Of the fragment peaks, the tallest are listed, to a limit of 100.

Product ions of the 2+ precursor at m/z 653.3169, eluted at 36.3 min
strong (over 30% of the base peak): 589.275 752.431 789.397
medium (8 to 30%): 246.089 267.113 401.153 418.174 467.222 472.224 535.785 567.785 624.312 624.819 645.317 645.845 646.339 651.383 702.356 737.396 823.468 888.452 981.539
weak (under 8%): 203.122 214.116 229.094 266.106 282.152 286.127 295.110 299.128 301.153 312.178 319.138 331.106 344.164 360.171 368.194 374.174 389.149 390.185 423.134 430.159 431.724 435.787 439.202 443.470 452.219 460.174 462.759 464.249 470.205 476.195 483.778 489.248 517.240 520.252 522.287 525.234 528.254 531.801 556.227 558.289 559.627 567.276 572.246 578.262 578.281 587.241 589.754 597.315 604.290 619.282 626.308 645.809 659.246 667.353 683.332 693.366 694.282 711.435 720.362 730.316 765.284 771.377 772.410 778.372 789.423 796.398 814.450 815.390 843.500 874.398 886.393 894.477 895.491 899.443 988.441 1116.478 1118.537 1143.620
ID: ATMNVSLPDAMR
Match confidence: 90%
Other candidates: none
PTMs: none
Chemical formula: C53H92N16O18S2
Source protein: Antitoxin ParD4 (parD4, Q9A458)
Protein positions: 15-26
Residues the ladder does not order: A1-T2, M3-N4, P8-R12
Fragment annotation: b3-H2O 286.13; y3-NH3 360.17; b4-NH3 401.15; b4 418.17; a5 489.25; b5 517.24; y10 2+ 567.28; y5-NH3 572.25; b6-NH3 587.24; y5 589.28; y6 702.36; y7-H2O 771.38; y7 789.40; b8-H2O 796.40; y8 888.45

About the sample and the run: The material is from Caulobacter vibrioides NA1000. The sample: strain: NA1000; medium: PYE. Digested with trypsin. MS used: timsTOF Pro.